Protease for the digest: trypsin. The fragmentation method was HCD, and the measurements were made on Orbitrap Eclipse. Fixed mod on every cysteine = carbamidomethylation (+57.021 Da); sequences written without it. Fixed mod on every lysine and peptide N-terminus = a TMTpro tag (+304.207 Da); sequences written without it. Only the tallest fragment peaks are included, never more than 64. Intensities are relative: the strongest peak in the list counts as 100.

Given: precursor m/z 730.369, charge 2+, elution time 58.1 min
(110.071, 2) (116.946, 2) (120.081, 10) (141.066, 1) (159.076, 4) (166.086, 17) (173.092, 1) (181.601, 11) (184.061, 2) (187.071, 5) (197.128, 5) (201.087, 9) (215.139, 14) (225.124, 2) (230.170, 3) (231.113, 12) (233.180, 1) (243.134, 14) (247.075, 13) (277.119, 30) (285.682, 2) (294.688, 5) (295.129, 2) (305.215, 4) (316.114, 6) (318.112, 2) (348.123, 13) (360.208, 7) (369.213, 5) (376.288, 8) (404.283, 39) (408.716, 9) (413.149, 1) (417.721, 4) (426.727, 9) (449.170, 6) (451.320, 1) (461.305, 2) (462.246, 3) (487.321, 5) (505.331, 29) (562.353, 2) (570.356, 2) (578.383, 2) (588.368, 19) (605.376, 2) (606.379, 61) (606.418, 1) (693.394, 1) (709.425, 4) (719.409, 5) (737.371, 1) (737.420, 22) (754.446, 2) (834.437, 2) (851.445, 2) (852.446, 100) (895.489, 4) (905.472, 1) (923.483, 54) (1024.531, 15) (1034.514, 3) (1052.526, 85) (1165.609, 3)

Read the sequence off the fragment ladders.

Precursor neutral mass is 1458.723 Da (m/z 730.369, charge state 2+).

The b ions, taken from the N-terminus, build up from a proton (1.007):
b1 404.283: +403.276 = V with the terminal +304.21
b2 505.331: +101.048 = T
b3 606.379: +101.048 = T
b4 737.420: +131.041 = M
b5 852.446: +115.026 = D
b6 923.483: +71.037 = A
b7 1052.526: +129.043 = E
b8 1165.609: +113.083 = L/I
Remaining mass between the last b ion and MH+ - H2O: 276.11 = tentatively E + F, order unknown

Partial sequence: VTTMDAEL<gap 276.11>. L is written for L/I.

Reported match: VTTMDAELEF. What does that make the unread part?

Gap 276.11 -> EF (276.111)
The peptide's calculated mass is 1458.724 Da.

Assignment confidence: 99%
What each peak is:
166.086  y1
295.129  y2
404.283  b1
505.331  b2
606.379  b3
737.420  b4
852.446  b5
923.483  b6
1052.526  b7
1165.609  b8
277.119  y2-H2O
487.321  b2-H2O
588.368  b3-H2O
719.409  b4-H2O
834.437  b5-H2O
905.472  b6-H2O
1034.514  b7-H2O
376.288  a1
578.383  a3
709.425  a4
895.489  a6
1024.531  a7
159.076  internal DA-CO
173.092  internal AE-CO
187.071  internal DA
201.087  internal AE
215.139  internal EL-CO
225.124  internal EL-H2O
243.134  internal EL
247.075  internal MD
316.114  internal DAE
318.112  internal MDA
348.123  internal TMD
449.170  internal TTMD
120.081  F immonium
305.215  intact tag